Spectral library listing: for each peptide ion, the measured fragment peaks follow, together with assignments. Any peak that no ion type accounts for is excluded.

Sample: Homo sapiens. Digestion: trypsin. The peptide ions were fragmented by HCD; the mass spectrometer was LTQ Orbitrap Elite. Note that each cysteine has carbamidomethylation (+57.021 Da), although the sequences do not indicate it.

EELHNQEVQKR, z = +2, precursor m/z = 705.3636
- 110.07:98 "H immonium"
- 158.09:4 "y1-NH3+"
- 175.12:59 "y1+"
- 223.16:11 "internal LH-CO"
- 231.10:21 "a2+"
- 241.08:16 "b2-H2O+"
- 243.11:5 "internal NQ"
- 251.15:16 "internal LH"
- 252.11:19 "internal HN"
- 259.09:31 "b2+"
- 286.19:6 "y2-NH3+"
- 303.21:8 "y2+"
- 414.25:4 "y3-NH3+"
- 431.27:11 "y3+"
- 451.25:4 "y7++"
- 471.22:4 "internal NQEV"
- 481.24:8 "a4+"
- 491.23:10 "b4-H2O+"
- 509.24:9 "b4+"
- 511.26:15 "y8-NH3++"
- 519.78:38 "y8++"
- 530.34:18 "y4+"
- 576.32:5 "y9++"
- 605.27:5 "b5-H2O+"
- 623.28:5 "b5+"
- 659.39:16 "y5+"
- 696.36:10 "prec-H2O++"
- 770.42:8 "y6-NH3+"
- 787.44:30 "y6+"
- 884.46:24 "y7-NH3+"
- 901.49:100 "y7+"
- 1021.52:6 "y8-NH3+"
- 1038.55:35 "y8+"
Confidence: 99%

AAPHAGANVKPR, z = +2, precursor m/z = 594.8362
- 110.07:40 "H immonium"
- 112.09:4 "R-NH3 immonium"
- 115.09:9 "a2+"
- 129.07:4 "internal AG"
- 143.08:4 "b2+"
- 158.09:4 "y1-NH3+"
- 175.12:21 "y1+"
- 181.11:6 "internal HA-CO"
- 207.13:30 "internal PH-CO"
- 209.10:18 "internal HA"
- 222.13:4 "b3-H2O+"
- 235.12:82 "internal PH"
- 240.14:13 "b3+"
- 255.15:8 "y2-NH3+"
- 272.17:21 "y2+"
- 306.16:12 "internal APH"
- 342.18:5 "internal GANV"
- 349.20:9 "a4+"
- 377.19:11 "b4+"
- 400.27:5 "y3+"
- 448.23:4 "b5+"
- 475.27:50 "y9++"
- 523.80:26 "y10++"
- 613.38:7 "y5+"
- 684.42:6 "y6+"
- 724.42:4 "y7-NH3+"
- 741.44:60 "y7+"
- 795.45:7 "y8-NH3+"
- 812.48:100 "y8+"
- 949.54:29 "y9+"
- 1046.59:7 "y10+"
Confidence: 99%